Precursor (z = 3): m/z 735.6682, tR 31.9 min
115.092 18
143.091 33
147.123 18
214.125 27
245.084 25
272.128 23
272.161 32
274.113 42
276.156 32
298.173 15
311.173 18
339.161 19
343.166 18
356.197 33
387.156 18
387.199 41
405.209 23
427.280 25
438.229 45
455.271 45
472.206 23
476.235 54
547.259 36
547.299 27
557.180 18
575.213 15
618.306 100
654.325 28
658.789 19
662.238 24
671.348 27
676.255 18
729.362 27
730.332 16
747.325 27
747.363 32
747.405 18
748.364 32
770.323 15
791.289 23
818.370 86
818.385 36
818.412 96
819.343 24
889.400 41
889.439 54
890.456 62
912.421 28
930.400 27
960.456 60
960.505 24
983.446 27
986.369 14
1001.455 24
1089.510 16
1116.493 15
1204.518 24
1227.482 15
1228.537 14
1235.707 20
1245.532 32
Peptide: AAVNVDTGDSADEAAAEAAAEEK
P(correct): 99%
Close rivals: nothing close
Mods: none; Molecular formula: C88H141N25O41; Calculated monoisotopic mass: 2203.9717 Da; Share of listed intensity explained: 62%; Observed mass: 2203.983 Da
Fragment annotation: 272.128 internal EAA, 276.156 y(2), 339.161 b(4)-NH3, 343.166 internal EAAA, 356.197 b(4), 387.156 internal ADEA, 387.199 y(3)-H2O, 405.209 y(3), 438.229 b(5)-NH3, 455.271 b(5), 472.206 y(10)-NH3^2, 476.235 y(4), 547.259 y(5), 618.306 y(6), 654.325 b(7)-NH3, 671.348 b(7), 729.362 y(7)-H2O, 730.332 y(7)-NH3, 747.363 y(7), 818.370 y(17)^2, 818.385 y(8), 889.439 y(9), 890.456 y(9) 13C, 912.421 b(10)-H2O, 930.400 b(10), 960.456 y(10), 983.446 b(11)-H2O, 1001.455 b(11), 1089.510 y(11), 1116.493 b(12), 1204.518 y(12), 1227.482 b(13)-H2O, 1228.537 b(13)-NH3, 1245.532 b(13)

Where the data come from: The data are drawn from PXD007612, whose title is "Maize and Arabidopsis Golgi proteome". The study's record names Arabidopsis thaliana and Zea mays. Digestion: trypsin. These spectra were measured on TripleTOF 5600.